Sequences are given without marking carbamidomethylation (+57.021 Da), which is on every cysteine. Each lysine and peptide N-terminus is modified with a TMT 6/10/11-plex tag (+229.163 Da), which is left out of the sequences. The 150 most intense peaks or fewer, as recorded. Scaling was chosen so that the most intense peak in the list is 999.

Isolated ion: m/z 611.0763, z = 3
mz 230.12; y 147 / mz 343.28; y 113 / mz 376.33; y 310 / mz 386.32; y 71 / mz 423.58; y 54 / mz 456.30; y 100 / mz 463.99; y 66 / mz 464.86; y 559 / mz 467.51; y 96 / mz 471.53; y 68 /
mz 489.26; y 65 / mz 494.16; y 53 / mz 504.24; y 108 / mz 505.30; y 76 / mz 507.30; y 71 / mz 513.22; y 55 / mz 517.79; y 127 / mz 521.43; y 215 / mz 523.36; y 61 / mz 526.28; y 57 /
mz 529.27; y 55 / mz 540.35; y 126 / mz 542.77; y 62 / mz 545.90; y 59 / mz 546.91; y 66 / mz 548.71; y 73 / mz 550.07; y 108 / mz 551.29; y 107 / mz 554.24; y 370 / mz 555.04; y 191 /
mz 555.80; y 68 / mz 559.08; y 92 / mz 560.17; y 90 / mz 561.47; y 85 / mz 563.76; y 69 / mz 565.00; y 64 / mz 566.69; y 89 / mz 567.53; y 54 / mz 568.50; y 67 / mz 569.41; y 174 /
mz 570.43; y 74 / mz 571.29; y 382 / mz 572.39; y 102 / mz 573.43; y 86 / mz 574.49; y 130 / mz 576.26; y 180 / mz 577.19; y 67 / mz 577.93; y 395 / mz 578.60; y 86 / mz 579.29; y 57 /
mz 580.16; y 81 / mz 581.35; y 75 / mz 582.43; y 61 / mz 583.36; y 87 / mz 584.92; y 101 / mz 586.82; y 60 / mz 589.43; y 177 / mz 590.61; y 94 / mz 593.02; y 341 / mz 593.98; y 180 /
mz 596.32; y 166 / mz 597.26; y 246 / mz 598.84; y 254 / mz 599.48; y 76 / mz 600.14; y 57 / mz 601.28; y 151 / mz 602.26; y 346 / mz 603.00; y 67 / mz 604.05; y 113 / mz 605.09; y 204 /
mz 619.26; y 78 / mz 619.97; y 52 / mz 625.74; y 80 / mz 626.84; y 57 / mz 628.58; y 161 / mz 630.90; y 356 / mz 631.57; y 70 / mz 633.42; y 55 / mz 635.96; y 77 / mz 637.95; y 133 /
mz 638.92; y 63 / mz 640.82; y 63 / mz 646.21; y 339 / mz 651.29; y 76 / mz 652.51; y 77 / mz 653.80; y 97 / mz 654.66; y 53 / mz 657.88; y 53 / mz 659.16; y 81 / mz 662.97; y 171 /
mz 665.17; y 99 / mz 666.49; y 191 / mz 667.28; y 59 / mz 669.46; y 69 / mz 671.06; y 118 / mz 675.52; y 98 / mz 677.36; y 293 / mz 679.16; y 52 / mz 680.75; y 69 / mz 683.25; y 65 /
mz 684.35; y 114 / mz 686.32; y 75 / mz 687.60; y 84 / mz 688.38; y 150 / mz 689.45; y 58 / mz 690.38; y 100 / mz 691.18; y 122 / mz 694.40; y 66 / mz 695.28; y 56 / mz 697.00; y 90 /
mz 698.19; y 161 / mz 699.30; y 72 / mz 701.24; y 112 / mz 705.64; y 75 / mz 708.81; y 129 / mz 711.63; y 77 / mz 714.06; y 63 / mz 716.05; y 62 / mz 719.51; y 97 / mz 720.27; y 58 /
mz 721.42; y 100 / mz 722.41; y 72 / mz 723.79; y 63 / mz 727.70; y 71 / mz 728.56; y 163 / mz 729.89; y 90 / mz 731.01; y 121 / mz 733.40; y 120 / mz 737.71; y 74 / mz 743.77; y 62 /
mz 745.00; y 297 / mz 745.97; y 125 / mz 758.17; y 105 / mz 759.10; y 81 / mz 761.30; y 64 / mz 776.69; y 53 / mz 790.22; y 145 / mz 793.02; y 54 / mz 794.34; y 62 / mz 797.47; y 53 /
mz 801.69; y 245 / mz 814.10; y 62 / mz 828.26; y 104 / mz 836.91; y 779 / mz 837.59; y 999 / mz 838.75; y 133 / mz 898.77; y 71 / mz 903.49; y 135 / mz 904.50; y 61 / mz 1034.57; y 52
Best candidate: ILDIITSLKK [moderate, 80%]
Observed mass: 1830.207 Da
Peaks accounted for: b(1) 343.28, y(1) 376.33, b(2) 456.30, y(5)^2 517.79, b(8)^2 550.07, b(3) 571.29, b(3) 13C 572.39, y(6)^2 574.49, y(7)^2 630.90, b(4) 684.35, y(8)^2 688.38, b(9)^2 728.56, y(2) 733.40, y(9)^2 745.00, b(5) 797.47

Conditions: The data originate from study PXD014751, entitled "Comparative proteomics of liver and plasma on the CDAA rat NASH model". Species of origin: Rattus norvegicus. Recorded for this sample: strain: Han Wistar (RjHan:WI); time: 12 weeks on diet; diet: CDAA and CSAA animals mixed in one TMT plex. Digestion: trypsin. The spectra come from Orbitrap Fusion Lumos, and fragmentation was by CID. The fragment scans are low resolution (about ±0.5 m/z).